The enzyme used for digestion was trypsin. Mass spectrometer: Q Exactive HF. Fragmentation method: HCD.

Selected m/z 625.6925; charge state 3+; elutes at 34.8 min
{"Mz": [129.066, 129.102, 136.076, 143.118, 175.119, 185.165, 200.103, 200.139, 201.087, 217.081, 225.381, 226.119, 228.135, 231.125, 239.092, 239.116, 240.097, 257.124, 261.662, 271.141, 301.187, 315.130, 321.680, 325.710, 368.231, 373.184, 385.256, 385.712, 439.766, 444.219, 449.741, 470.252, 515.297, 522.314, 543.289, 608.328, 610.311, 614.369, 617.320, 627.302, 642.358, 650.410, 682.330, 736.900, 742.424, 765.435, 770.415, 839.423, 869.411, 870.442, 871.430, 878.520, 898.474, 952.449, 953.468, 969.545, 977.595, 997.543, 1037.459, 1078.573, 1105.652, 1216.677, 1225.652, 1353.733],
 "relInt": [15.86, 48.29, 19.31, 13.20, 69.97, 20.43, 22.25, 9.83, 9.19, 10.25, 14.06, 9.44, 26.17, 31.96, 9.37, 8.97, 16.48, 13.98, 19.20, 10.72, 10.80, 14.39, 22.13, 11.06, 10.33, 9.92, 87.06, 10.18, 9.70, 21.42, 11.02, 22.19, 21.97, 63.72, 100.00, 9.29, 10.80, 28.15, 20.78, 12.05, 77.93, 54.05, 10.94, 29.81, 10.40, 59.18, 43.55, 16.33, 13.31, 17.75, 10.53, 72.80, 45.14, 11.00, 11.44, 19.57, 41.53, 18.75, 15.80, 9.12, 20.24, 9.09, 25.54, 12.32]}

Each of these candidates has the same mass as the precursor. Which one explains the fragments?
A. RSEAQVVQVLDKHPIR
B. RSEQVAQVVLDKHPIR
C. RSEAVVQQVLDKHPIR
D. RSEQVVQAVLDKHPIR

Choice C, RSEAVVQQVLDKHPIR. b and y ion matches: 20 for A, 16 for B, 22 for C and 16 for D.

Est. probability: 99%
Ions assigned: 175.12 (y1 +R), 385.26 (y3 +PI), 522.31 (y4 +H), 261.66 (y4^2), 650.41 (y5 +K), 325.71 (y5^2), 765.44 (y6 +D), 878.52 (y7 +L), 439.77 (y7^2), 977.60 (y8 +V), 1105.65 (y9 +Q), 373.18 (b3 +RSE), 444.22 (b4 +A), 543.29 (b5 +V), 642.36 (b6 +V), 321.68 (b6^2), 770.42 (b7 +Q), 385.71 (b7^2), 898.47 (b8 +Q), 449.74 (b8^2), 997.54 (b9 +V), 1225.65 (b11 +LD), 368.23 (y3-NH3), 1216.68 (y10-NH3), 736.90 (b13-H2O^2), 515.30 (a5), 742.42 (a7), 969.55 (a9), 200.14 (internal-VQ-CO), 201.09 (internal-EA), 217.08 (internal-SE), 228.14 (internal-VQ), 257.12 (internal-QQ)